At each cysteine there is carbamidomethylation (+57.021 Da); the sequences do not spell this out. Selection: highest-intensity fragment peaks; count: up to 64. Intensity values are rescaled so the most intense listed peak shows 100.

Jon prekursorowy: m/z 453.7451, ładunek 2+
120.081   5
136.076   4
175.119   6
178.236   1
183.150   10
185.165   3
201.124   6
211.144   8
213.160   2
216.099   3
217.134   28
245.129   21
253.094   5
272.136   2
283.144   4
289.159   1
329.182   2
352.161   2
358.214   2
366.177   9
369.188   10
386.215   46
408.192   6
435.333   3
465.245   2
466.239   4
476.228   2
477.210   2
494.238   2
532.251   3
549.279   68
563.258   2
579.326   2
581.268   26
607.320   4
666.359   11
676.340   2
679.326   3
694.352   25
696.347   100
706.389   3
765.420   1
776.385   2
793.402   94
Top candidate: LPFYPNR, probability 99%
Modifications: none | Calculated mass: 905.4759 Da | Mass error: -0.3 ppm | Source protein: mRNA-capping enzyme (LOC113501037, A0A7E5WAY4) | Species: Trichoplusia ni | Observed mass: 905.476 Da | Order taken from the database: none
Matched peaks:
120.081   5 <imm F>
136.076   4 <imm Y>
175.119   6 <y1>
178.236   1 <n/a>
183.150   10 <a2>
185.165   3 <n/a>
201.124   6 <n/a>
211.144   8 <b2>
213.160   2 <n/a>
216.099   3 <n/a>
217.134   28 <int PF-CO>
245.129   21 <int PF>
253.094   5 <n/a>
272.136   2 <y2-NH3>
283.144   4 <n/a>
289.159   1 <y2>
329.182   2 <n/a>
352.161   2 <n/a>
358.214   2 <b3>
366.177   9 <n/a>
369.188   10 <y3-NH3>
386.215   46 <y3>
408.192   6 <int PFY>
435.333   3 <n/a>
465.245   2 <n/a>
466.239   4 <n/a>
476.228   2 <n/a>
477.210   2 <n/a>
494.238   2 <n/a>
532.251   3 <y4-NH3>
549.279   68 <y4>
563.258   2 <n/a>
579.326   2 <n/a>
581.268   26 <n/a>
607.320   4 <n/a>
666.359   11 <n/a>
676.340   2 <n/a>
679.326   3 <y5-NH3>
694.352   25 <n/a>
696.347   100 <y5>
706.389   3 <n/a>
765.420   1 <n/a>
776.385   2 <n/a>
793.402   94 <y6>

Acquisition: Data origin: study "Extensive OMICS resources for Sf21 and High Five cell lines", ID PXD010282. Species listed for the study: Spodoptera frugiperda and Trichoplusia ni. Protease for the digest: trypsin. Fragment m/z values are singly charged equivalents where a charge could be assigned, and as recorded otherwise.